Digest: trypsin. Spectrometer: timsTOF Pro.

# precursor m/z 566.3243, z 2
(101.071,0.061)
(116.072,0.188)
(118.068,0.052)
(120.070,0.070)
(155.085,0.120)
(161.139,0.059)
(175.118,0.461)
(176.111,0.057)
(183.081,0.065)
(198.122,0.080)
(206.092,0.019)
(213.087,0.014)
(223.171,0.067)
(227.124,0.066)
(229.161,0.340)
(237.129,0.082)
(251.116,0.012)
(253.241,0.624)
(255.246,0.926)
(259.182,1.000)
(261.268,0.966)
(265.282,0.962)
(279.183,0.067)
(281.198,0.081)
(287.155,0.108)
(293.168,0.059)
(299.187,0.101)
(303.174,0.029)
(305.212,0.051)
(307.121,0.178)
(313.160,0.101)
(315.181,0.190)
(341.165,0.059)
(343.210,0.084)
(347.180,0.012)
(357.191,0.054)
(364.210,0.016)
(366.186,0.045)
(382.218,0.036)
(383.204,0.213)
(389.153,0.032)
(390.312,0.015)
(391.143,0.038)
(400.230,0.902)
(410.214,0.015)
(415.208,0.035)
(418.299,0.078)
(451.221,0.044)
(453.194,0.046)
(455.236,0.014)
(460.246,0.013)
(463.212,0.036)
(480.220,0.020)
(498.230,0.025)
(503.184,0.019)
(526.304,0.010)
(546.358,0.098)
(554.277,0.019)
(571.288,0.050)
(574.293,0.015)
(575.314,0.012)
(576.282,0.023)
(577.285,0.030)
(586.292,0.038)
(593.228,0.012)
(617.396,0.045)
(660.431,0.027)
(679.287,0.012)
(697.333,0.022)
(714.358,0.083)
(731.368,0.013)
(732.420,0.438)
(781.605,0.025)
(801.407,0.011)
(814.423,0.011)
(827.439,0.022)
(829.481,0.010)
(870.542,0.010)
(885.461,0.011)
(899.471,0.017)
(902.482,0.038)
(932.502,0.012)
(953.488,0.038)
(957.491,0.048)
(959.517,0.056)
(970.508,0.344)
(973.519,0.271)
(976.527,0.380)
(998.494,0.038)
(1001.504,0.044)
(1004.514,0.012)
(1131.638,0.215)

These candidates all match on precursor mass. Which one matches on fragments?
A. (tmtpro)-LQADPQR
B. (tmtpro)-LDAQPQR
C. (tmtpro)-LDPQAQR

A - (tmtpro)-LQADPQR. Per candidate, the matched b and y ions number 10 for A, 7 for B and 5 for C.

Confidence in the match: confident
Fragment assignments: 175.118 is y_1+, 303.174 is y_2+, 400.230 is y_3+, 586.292 is y_5+, 714.358 is y_6+, 418.299 is b_1+, 546.358 is b_2+, 617.396 is b_3+, 732.420 is b_4+, 829.481 is b_5+, 382.218 is y_3-H2O+, 383.204 is y_3-NH3+, 498.230 is y_4-NH3+, 697.333 is y_6-NH3+, 1131.638 is precursor+, 101.071 is imm(Q), 305.212 is tag ion